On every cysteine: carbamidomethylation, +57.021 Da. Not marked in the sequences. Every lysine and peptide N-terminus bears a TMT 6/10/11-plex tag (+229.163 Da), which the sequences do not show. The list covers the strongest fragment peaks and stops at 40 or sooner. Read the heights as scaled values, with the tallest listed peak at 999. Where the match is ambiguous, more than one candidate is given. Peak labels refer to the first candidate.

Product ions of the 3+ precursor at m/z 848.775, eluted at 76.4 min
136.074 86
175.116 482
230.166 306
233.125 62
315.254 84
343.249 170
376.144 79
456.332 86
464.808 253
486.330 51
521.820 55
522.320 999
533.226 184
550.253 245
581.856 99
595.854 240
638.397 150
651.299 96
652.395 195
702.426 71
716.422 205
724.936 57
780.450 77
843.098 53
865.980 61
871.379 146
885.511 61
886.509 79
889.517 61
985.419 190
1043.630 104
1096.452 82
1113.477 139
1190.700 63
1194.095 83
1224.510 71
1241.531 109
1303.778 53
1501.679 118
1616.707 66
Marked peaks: 175.116 [y1 +R] | 550.253 [y4 +PYD] | 651.299 [y5 +T] | 871.379 [y7 +GY] | 985.419 [y8 +N] | 1113.477 [y9 +Q] | 1241.531 [y10 +Q] | 1501.679 [y12 +FL] | 1616.707 [y13 +D] | 343.249 [b1 +L] | 456.332 [b2 +I] | 464.808 [b4++ +KD] | 1043.630 [b5 +D] | 522.320 [b5++] | 1190.700 [b6 +F] | 595.854 [b6++] | 1303.778 [b7 +L] | 652.395 [b7++] | 716.422 [b8++ +Q] | 780.450 [b9++ +Q] | 865.980 [b11++ +NG] | 533.226 [y4-NH3] | 1096.452 [y9-NH3] | 1224.510 [y10-NH3] | 315.254 [a1] | 843.098 [parent-NH3+++] | 376.144 [int. PYD] | 136.074 [Y immonium] | 230.166 [whole tag]
Peptide: LIKDDFLQQNGYTPYDR - 0.99
Elemental formula: C110[13C]8H180N26[15N]2O34 | Calculated mass: 2543.3426 Da | Matched intensity: 86% | Precursor neutral mass: 2543.303 Da | Residues whose order the peaks leave open: K3-D4, P14-D16

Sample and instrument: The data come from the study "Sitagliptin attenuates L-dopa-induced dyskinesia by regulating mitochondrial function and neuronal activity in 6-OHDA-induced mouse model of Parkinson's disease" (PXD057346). Organism: Mus musculus. Cleavage enzyme: trypsin. Instrument and fragmentation method: Orbitrap Exploris 240, HCD.